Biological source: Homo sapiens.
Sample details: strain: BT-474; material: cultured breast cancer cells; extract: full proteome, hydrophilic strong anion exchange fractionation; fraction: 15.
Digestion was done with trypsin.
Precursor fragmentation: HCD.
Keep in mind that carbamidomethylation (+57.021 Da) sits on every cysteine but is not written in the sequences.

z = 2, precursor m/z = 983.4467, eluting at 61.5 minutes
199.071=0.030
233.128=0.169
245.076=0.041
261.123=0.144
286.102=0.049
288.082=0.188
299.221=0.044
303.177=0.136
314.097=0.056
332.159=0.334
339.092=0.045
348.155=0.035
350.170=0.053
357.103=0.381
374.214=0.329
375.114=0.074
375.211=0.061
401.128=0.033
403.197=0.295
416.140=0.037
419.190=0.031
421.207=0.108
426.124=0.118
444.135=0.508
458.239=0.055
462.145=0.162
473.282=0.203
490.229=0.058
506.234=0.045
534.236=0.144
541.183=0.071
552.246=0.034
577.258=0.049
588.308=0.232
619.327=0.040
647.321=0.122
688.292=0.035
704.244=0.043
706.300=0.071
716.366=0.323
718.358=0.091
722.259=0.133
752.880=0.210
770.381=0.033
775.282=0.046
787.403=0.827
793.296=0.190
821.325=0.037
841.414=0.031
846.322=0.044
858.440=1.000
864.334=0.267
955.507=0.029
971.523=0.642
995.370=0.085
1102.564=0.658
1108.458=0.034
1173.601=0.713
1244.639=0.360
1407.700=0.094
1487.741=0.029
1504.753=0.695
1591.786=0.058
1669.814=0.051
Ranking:
- [+43.0058]-DESSPYAAMLAAQDVAQR (0.99)
Calculated mass: 1964.8898 Da
Explained intensity: 89%
Protein: Small ribosomal subunit protein uS11 (RPS14, P62263)
Observed mass: 1964.879 Da
Annotation: y2 +QR at 303.177 | y3 +A at 374.214 | y4 +V at 473.282 | y5 +D at 588.308 | y6 +Q at 716.366 | y7 +A at 787.403 | y8 +A at 858.440 | y9 +L at 971.523 | y10 +M at 1102.564 | y11 +A at 1173.601 | y12 +A at 1244.639 | y13 +Y at 1407.700 | y14 +P at 1504.753 | y14 2+ at 752.880 | y15 +S at 1591.786 | b2 +[+43.0058]-DE at 288.082 | b3 +S at 375.114 | b4 +S at 462.145 | b6 +PY at 722.259 | b7 +A at 793.296 | b8 +A at 864.334 | b9 +M at 995.370 | b10 +L at 1108.458 | y7-NH3 at 770.381 | y8-NH3 at 841.414 | b3-H2O at 357.103 | b4-H2O at 444.135 | b5-H2O at 541.183 | b6-H2O at 704.244 | b7-H2O at 775.282 | b8-H2O at 846.322 | PY-CO internal at 233.128 | PY internal at 261.123 | PYA internal at 332.159 | SPY internal at 348.155 | PYAA internal at 403.197 | SPYA internal at 419.190 | PYAAM internal at 534.236 | PYAAML internal at 647.321